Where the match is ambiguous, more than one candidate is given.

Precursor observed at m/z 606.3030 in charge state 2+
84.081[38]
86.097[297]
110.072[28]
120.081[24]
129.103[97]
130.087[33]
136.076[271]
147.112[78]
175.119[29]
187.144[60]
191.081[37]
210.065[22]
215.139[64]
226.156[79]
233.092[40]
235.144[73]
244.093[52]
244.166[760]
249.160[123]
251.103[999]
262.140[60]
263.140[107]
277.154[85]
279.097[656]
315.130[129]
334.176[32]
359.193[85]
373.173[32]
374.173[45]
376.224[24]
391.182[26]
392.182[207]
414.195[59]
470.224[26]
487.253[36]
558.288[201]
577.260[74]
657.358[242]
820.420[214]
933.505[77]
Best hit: DYLYVAQDPK
Reliability: confident
Mods: none; Mass error: +3.7 ppm; Bond coverage: 8 of 9; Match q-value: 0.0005; From protein: Probable 3-ketoacyl-CoA thiolase (hadb-1, P34255); Taxon: Caenorhabditis elegans; Precursor neutral mass: 1210.591 Da; Order not fixed by the main ion series: D1-Y2
Ions assigned: 251.10 (a2) | 244.17 (y2) | 279.10 (b2) | 86.10 (L/I immonium) | 136.08 (Y immonium) | 657.36 (y6) | 820.42 (y7) | 392.18 (b3) | 558.29 (y5) | 315.13 (internal-AQD) | 249.16 (internal-YL-CO) | 263.14 (internal-YV) | 129.10 (y1-H2O) | 359.19 (y3) | 277.15 (internal-YL) | 226.16 (y2-H2O) | 147.11 (y1) | 933.51 (y8) | 235.14 (internal-YV-CO) | 414.20 (internal-VAQD) | 244.09 (internal-QD) | 374.17 (b3-H2O) | 84.08 (K-NH3 immonium) | 487.25 (y4) | 130.09 (y1-NH3) | 334.18 (internal-YVA) | 470.22 (y4-NH3) | 376.22 (internal-LYV)

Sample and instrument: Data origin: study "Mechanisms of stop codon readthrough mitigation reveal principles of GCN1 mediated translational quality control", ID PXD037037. Species listed for the study: Caenorhabditis elegans and Homo sapiens. Protease: trypsin. MS2 spectra: HCD, acquired on Q Exactive HF.